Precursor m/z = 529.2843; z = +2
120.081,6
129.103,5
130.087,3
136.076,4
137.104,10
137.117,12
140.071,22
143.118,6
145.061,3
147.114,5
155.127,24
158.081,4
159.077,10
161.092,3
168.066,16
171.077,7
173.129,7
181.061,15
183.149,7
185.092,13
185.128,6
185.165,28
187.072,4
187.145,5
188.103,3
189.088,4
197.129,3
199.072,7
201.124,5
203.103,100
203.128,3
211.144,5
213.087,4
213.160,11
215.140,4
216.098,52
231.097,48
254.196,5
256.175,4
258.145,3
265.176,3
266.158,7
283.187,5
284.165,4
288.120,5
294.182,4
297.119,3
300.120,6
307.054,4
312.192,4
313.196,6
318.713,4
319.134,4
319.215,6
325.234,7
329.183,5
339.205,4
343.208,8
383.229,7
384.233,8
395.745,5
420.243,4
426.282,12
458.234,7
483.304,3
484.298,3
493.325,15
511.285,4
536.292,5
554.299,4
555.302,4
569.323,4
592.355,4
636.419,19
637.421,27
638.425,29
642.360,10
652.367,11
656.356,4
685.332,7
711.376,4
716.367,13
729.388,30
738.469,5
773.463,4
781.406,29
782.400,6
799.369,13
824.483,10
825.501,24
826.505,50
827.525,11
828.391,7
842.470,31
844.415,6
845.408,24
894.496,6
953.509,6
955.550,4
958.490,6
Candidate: SQLSLADSTK(+8.01) (confident, 99%)
Modifications: a heavy SILAC label on K10 | Elemental formula: C37[13C]6H76N10[15N]2O18 | Calculated monoisotopic mass: 1056.5543 Da | Intensity explained: 20% | Bond coverage: 7 of 9 | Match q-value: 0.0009 | Observed mass: 1056.554 Da | Residues the ladder does not order: S1-Q2, L5-A6
Annotation:
| m/z | ion |
|---|---|
| 137.117 | y1-H2O |
| 155.127 | y1 |
| 188.103 | a2 |
| 199.072 | b2-NH3 |
| 216.098 | b2 |
| 256.175 | y2 |
| 329.183 | b3 |
| 343.208 | y3 |
| 458.234 | y4 |
| 511.285 | b5-H2O |
| 642.360 | y6 |
| 711.376 | y7-H2O |
| 729.388 | y7 |
| 842.470 | y8 |
| 953.509 | y9-NH3 |

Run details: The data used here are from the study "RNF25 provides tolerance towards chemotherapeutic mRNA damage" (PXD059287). Sample organism: Homo sapiens. The sample: strain: HAP1; material: cells; dose: 5 µM; time: 4 hours; extract: diGly (ubiquitin remnant) peptide enrichment. The enzyme used for digestion was trypsin. Mass spectrometer Q Exactive Plus, fragmentation HCD.